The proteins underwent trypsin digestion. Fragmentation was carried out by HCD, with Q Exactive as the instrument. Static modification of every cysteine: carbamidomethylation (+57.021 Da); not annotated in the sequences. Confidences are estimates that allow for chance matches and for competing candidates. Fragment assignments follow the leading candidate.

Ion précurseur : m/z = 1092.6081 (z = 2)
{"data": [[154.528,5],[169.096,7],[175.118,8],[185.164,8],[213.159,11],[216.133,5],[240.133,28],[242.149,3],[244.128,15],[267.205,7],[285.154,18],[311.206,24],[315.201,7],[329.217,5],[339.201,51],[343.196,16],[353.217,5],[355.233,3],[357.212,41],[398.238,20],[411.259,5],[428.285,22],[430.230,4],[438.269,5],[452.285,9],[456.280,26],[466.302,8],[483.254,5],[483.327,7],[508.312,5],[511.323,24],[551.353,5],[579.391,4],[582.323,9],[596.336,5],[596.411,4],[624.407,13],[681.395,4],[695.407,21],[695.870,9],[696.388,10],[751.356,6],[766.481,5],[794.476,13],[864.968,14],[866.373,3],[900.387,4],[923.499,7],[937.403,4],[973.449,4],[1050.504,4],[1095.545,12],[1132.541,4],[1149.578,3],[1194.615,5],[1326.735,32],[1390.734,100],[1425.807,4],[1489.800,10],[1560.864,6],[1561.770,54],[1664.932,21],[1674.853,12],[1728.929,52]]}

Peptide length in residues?
The peptide is 21 residues long.

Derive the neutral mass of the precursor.
That works out to 2183.202 Da: (m/z − 1.00728) × 2.

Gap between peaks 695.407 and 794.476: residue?
The gap is 99.069, which matches valine (V), residue mass 99.068.

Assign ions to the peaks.
y1 +R (175.118) | y7 (923.499) | y9 +GD (1095.545) | y10 +V (1194.615) | y12 +PV (1390.734) | y12^2 (695.870) | y13 +V (1489.800) | y16 +PAA (1728.929) | y16^2 (864.968) | b2 +IV (213.159) | b4 +SG (357.212) | b5 +V (456.280) | b8 +PAA (695.407) | b9 +V (794.476) | y12-64 (1326.735) | y13-64 (1425.807) | y16-64 (1664.932) | b4-18 (339.201) | b5-18 (438.269) | a2 (185.164) | a4 (329.217) | a5 (428.285) | a9 (766.481) | int(PA) (169.096) | int(PAA) (240.133) | int(AAV) (242.149) | int(VSG) (244.128) | int(VSGV) (343.196) | int(PVVG) (353.217)

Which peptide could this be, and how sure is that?
IVSGVPAAVPVVGDFM[+15.9949]VELLR
Assignment confidence: confident

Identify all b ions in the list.
b2, b4, b5, b8 and b9.

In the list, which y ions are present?
y1, y7, y9, y10, y12, y13 and y16.

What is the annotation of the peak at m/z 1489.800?
The identity of the m/z 1489.800 peak is y13: the last 13 residues (VPVVGDFMVELLR), charge 1+.

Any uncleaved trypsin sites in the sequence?
None were missed.